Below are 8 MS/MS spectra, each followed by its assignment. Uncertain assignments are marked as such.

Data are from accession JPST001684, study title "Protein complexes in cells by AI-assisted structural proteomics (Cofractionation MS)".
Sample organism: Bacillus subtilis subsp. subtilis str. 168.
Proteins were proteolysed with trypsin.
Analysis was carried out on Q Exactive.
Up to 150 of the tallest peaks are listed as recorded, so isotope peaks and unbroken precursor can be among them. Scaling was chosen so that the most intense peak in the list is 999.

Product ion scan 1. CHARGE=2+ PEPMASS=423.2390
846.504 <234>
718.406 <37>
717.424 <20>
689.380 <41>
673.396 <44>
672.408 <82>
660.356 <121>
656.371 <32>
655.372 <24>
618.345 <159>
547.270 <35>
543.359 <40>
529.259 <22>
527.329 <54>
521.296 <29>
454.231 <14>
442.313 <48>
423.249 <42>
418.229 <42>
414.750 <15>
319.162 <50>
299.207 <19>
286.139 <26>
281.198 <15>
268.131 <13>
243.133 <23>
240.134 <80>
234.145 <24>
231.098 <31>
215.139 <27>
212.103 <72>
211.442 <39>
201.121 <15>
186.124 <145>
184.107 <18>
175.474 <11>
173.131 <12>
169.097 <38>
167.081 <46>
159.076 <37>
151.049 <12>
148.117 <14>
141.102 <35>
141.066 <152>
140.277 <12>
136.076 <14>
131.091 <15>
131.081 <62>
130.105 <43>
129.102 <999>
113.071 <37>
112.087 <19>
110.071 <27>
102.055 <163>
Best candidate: GKIEVGDK (confidence 0.80)
Interpreted peaks:
| m/z | ion |
|---|---|
| 102.055 | imm. E |
| 129.102 | y1-18 |
| 130.105 | y1-18 M+1 |
| 169.097 | b2-17 |
| 186.124 | b2 |
| 281.198 | b3-18 |
| 299.207 | b3 |
| 319.162 | y3 |
| 418.229 | y4 |
| 529.259 | y5-18 |
| 547.270 | y5 |
| 660.356 | y6 |

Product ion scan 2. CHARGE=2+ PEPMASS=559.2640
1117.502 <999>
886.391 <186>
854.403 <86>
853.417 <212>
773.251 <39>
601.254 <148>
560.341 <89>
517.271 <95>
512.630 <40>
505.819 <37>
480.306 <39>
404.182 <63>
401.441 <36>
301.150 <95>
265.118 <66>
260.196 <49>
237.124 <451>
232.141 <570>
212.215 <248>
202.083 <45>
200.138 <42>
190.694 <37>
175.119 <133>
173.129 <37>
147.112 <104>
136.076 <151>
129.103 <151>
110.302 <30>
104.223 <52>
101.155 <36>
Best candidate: EREADLGDGR (confidence 0.75)
Interpreted peaks:
| m/z | ion |
|---|---|
| 175.119 | y1 |
| 232.141 | y2 |
| 404.182 | y4 |
| 517.271 | y5 |
| 601.254 | b5 |
| 886.391 | b8 |

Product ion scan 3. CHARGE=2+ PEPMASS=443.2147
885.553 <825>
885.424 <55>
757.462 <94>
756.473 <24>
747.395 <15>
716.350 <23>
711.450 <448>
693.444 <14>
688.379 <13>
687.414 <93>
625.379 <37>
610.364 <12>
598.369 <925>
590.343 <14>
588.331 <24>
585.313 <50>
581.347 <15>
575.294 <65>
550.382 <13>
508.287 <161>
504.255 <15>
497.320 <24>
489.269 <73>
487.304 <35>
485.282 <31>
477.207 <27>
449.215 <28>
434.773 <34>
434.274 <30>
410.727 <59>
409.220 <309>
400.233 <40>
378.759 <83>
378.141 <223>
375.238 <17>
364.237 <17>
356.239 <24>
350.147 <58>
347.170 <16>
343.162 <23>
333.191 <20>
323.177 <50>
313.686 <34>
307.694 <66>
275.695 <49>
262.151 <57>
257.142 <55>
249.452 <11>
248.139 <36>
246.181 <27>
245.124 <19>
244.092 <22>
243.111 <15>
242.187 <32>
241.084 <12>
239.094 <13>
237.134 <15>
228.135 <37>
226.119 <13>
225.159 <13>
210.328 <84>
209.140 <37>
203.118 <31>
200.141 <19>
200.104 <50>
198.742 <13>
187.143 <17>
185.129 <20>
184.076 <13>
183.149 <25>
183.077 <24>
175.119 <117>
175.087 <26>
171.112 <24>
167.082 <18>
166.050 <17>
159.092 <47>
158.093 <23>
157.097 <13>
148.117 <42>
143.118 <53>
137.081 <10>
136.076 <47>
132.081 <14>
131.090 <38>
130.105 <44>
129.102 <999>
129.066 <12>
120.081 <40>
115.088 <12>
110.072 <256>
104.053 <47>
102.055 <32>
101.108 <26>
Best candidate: (-17.03)-QEHVFSR (confidence 0.75)
Interpreted peaks:
| m/z | ion |
|---|---|
| 102.055 | imm. E |
| 110.072 | imm. H |
| 120.081 | imm. F |
| 158.093 | y1-17 |
| 175.119 | y1 |
| 241.084 | b2 |
| 245.124 | y2-17 |
| 262.151 | y2 |
| 323.177 | y5(2+) |
| 350.147 | a3 |
| 378.141 | b3 |
| 409.220 | y3 |
| 449.215 | a4 |
| 477.207 | b4 |
| 508.287 | y4 |
| 885.424 | p |

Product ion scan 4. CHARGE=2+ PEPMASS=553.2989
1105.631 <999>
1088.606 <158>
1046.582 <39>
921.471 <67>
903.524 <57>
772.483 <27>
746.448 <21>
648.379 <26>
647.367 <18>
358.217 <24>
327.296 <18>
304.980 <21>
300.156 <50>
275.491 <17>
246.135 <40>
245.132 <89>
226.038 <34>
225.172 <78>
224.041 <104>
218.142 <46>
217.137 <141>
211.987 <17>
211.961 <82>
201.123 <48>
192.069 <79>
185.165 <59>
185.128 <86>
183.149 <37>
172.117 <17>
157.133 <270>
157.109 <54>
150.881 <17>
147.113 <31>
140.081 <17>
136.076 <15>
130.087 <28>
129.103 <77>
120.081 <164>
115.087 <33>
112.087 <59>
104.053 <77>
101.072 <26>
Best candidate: no reliable match

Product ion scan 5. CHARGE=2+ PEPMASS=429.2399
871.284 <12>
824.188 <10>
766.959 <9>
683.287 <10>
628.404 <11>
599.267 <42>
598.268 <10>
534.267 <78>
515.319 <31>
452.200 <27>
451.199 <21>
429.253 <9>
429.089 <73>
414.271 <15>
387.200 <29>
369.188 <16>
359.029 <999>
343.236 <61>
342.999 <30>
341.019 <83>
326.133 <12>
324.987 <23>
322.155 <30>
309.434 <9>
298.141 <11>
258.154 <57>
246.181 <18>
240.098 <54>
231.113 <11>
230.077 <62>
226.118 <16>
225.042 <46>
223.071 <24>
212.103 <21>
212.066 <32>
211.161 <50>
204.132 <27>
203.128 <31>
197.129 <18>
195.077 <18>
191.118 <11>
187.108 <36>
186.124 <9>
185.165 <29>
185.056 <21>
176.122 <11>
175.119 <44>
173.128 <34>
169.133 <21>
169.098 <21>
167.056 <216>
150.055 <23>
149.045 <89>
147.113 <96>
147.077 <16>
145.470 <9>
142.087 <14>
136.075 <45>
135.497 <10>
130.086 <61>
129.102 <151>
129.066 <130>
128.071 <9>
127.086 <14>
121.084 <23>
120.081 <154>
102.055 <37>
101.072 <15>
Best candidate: DNLTAPVK (confidence 0.90)
Order not shown by the fragments: D1-N2
Interpreted peaks:
| m/z | ion |
|---|---|
| 129.102 | y1-18 |
| 130.086 | y1-17 |
| 147.113 | y1 |
| 212.066 | b2-18 |
| 230.077 | b2 |
| 246.181 | y2 |
| 326.133 | b3-17 |
| 343.236 | y3 |
| 414.271 | y4 |
| 515.319 | y5 |
| 628.404 | y6 |

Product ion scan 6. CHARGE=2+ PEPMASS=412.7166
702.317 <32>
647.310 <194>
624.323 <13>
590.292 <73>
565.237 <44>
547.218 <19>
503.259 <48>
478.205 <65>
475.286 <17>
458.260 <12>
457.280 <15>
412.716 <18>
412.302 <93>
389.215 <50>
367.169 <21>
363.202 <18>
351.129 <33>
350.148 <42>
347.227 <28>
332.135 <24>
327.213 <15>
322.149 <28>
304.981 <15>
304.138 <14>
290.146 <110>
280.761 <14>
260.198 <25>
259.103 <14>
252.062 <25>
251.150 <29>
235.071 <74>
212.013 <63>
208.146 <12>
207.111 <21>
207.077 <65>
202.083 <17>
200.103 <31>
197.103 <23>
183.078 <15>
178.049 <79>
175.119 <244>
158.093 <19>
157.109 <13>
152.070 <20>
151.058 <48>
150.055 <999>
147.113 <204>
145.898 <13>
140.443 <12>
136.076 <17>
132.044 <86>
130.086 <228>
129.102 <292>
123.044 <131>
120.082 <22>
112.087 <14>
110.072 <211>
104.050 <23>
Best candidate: (-17.03)-QTHQSLK (confidence 0.70)
Interpreted peaks:
| m/z | ion |
|---|---|
| 110.072 | imm. H |
| 129.102 | y1-18 |
| 130.086 | y1-17 |
| 147.113 | y1 |
| 260.198 | y2 |
| 322.149 | a3 |
| 332.135 | b3-18 |
| 347.227 | y3 |
| 350.148 | b3 |
| 412.716 | p(2+) |
| 457.280 | y4-18 |
| 458.260 | y4-17 |
| 475.286 | y4 |
| 478.205 | b4 |
| 547.218 | b5-18 |
| 565.237 | b5 |

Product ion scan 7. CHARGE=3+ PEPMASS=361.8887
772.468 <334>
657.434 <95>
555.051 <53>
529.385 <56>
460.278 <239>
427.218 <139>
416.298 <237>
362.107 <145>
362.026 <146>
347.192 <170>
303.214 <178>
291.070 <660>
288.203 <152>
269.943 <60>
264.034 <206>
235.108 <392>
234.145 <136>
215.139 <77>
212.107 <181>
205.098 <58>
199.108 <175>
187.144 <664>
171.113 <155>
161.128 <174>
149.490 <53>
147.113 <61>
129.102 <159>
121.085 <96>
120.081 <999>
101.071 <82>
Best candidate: none found

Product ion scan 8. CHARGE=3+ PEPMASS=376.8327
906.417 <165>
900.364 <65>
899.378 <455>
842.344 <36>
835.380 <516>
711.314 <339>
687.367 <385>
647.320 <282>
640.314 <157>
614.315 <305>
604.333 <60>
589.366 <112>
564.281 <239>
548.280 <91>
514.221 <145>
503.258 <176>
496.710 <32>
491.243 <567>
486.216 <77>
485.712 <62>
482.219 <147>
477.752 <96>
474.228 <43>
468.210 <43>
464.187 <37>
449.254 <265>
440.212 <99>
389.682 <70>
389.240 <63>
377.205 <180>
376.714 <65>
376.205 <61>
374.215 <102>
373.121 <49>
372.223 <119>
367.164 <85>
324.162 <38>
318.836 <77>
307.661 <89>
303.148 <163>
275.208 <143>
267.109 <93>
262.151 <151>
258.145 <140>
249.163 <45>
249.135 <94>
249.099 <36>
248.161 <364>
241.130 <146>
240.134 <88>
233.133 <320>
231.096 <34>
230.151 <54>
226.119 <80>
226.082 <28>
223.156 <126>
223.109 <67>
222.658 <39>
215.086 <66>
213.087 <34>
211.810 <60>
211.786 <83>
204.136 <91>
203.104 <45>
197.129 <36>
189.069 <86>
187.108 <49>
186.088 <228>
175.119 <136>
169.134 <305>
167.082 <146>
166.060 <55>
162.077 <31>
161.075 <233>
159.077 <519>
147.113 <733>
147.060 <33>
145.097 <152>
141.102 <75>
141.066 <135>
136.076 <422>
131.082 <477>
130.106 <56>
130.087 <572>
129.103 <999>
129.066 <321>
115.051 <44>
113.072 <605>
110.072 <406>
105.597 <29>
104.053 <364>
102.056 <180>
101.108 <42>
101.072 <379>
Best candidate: TGAGMM[+15.9949]DC[+71.0371]KK (confidence 0.90)
Interpreted peaks:
| m/z | ion |
|---|---|
| 101.108 | imm. K |
| 104.053 | imm. M |
| 129.103 | y1-18 |
| 130.087 | y1-17 |
| 130.106 | y1-18 M+1 |
| 131.082 | a2 |
| 141.066 | b2-18 |
| 147.113 | y1 |
| 159.077 | b2 |
| 186.088 | GAG internal |
| 275.208 | y2 |
| 449.254 | y3 |
| 485.712 | y8(2+) |
| 514.221 | y9(2+) |
| 564.281 | y4 |
| 647.320 | y5-64 |
| 711.314 | y5 |
| 835.380 | y7-64 |
| 899.378 | y7 |
| 906.417 | y8-64 |